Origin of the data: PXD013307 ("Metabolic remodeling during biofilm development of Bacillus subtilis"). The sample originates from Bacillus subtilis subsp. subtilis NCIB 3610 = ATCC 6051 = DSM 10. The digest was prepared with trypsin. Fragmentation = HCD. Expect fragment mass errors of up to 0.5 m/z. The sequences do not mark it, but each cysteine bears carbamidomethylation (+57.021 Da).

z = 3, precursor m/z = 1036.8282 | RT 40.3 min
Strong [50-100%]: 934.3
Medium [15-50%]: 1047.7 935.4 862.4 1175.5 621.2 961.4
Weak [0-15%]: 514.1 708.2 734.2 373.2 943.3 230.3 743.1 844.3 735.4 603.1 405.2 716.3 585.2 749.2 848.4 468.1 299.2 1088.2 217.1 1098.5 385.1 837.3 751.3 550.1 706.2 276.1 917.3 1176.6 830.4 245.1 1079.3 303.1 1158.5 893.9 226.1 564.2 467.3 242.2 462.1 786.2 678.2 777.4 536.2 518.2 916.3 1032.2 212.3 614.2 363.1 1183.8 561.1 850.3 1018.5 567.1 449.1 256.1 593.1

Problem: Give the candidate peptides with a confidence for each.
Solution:
1. KTPSAEEPKEETPFQSFQLPESSETER | 0.99

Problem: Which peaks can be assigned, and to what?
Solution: 299.2 [a3] | 405.2 [y3] | 621.2 [y5] | 708.2 [y6] | 837.3 [y7] | 850.3 [b15++] | 893.9 [b16++] | 916.3 [y8-H2O] | 917.3 [y8-NH3] | 934.3 [y8] | 935.4 [y8 13C] | 1088.2 [b19++] | 1158.5 [y10-NH3] | 1175.5 [y10] | 1176.6 [y10 13C]